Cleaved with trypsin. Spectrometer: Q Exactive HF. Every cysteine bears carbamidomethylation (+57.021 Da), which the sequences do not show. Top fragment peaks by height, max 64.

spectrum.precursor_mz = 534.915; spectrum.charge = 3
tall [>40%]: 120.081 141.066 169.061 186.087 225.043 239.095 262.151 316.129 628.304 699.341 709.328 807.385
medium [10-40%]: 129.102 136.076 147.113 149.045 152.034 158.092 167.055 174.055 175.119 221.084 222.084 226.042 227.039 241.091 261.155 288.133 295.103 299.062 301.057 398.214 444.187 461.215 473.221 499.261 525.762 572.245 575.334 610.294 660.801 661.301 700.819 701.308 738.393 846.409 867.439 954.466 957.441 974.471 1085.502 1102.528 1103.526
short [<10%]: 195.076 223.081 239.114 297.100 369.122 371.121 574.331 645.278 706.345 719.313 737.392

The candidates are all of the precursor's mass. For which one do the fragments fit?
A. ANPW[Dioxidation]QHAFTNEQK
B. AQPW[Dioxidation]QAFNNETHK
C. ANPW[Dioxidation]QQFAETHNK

Option: C; peptide: ANPW[Dioxidation]QQFAETHNK. Matched fragment ions of the b and y series: 6 for A, 2 for B and 12 for C.

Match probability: 90%
Identified fragments:
y1	147.113
y2	261.155
y3	398.214
y4	499.261
y5	628.304
y6	699.341
y7	846.409
y8	974.471
y9	1102.528
y10++	660.801
y11++	709.328
y11+++	473.221
b2	186.087
y1-H2O	129.102
y5-H2O	610.294
y8-NH3	957.441
y9-NH3	1085.502
y11-NH3++	700.819
b2-NH3	169.061
a2	158.092
PW[Dioxidation]Q internal	444.187
PW[Dioxidation]QQ internal	572.245
PW[Dioxidation]QQF internal	719.313
imm(F)	120.081
y10++ isotope	661.301
y9 isotope	1103.526